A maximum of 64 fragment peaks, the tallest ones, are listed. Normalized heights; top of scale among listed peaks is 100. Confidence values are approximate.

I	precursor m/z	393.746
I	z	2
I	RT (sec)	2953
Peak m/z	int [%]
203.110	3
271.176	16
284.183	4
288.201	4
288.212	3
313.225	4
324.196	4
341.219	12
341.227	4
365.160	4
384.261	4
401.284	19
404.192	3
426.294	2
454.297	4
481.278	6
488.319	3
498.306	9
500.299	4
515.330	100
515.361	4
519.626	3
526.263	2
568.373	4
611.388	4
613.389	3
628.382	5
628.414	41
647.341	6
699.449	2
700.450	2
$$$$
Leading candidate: SALNLLR, 0.99
PTMs: none
Elemental formula: C34H63N11O10
Monoisotopic mass: 785.4759 Da
Matched intensity: 76%
Observed mass: 785.477 Da
Order taken from the database: L6-R7
Peaks accounted for:
- y2, 288.201
- y3, 401.284
- y4, 515.330
- y5, 628.414
- y6, 699.449
- y2-NH3, 271.176
- y3-NH3, 384.261
- y4-NH3, 498.306
- y5-NH3, 611.388
- b5-H2O, 481.278
- internal LNL, 341.219
- internal LNLL, 454.297

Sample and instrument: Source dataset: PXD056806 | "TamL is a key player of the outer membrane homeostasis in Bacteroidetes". The sample is from Flavobacterium johnsoniae. Proteins were subjected to digestion with trypsin. Analysis was carried out on timsTOF Pro.